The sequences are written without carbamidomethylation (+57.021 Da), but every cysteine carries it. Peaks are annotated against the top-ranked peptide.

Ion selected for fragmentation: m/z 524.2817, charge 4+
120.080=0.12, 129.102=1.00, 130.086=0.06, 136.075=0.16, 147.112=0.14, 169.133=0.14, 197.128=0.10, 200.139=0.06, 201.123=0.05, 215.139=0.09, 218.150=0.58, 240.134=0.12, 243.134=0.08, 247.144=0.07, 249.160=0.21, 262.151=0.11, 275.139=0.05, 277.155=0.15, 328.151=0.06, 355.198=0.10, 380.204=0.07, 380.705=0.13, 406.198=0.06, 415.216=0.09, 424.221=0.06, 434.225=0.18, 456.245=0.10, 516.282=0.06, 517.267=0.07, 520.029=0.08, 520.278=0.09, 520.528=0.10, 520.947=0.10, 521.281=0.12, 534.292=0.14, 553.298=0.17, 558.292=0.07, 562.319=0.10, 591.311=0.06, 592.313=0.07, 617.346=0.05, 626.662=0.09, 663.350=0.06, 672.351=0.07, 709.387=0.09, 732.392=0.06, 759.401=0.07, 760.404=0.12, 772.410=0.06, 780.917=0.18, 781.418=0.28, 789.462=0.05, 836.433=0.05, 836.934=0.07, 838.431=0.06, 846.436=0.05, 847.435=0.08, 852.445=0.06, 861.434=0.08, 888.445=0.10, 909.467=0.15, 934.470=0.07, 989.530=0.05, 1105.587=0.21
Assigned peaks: F immonium at 120.080 | y(1)-H2O at 129.102 | y(1)-NH3 at 130.086 | Y immonium at 136.075 | y(1) at 147.112 | PV-CO internal at 169.133 | PV internal at 197.128 | y(2)-H2O at 200.139 | y(2)-NH3 at 201.123 | LE-CO internal at 215.139 | y(2) at 218.150 | LE internal at 243.134 | YL-CO internal at 249.160 | b(2)-NH3 at 275.139 | YL internal at 277.155 | EPT internal at 328.151 | y(6)^2+ at 355.198 | YLE internal at 406.198 | y(4) at 434.225 | PTEK internal at 456.245 | b(4)-H2O at 516.282 | b(4)-NH3 at 517.267 | prec-NH3^4+ at 520.029 | prec-NH3^4+ iso1 at 520.278 | prec-NH3^4+ iso2 at 520.528 | y(14)^3+ at 520.947 | y(14)^3+ iso1 at 521.281 | b(4) at 534.292 | y(10)^2+ at 553.298 | y(5) at 562.319 | y(11)^2+ at 617.346 | y(6) at 709.387 | b(6) at 732.392 | y(14)-NH3^2+ at 772.410 | y(14)^2+ at 780.917 | y(14)^2+ iso1 at 781.418 | y(15)-H2O^2+ at 836.433 | y(15)-H2O^2+ iso1 at 836.934 | y(7) at 838.431 | b(7) at 861.434 | y(8) at 909.467 | b(8) at 989.530 | y(10) at 1105.587
Matches: {"KYLEPTEKPVAEFKTDAK": 0.99}
Mods: none; Precursor error: -3.2 ppm; Matched intensity: 78%; Observed mass: 2093.098 Da

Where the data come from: Sample source (organism): Prevotella intermedia ATCC 25611 = DSM 20706. The sample: strain: ATCC 25611; medium: brain-heart infusion and tryptic soy broth with hemin, vitamin K and cysteine; time: 24 h growth. The peptides result from digestion with trypsin. Spectra were acquired on Orbitrap Fusion Lumos.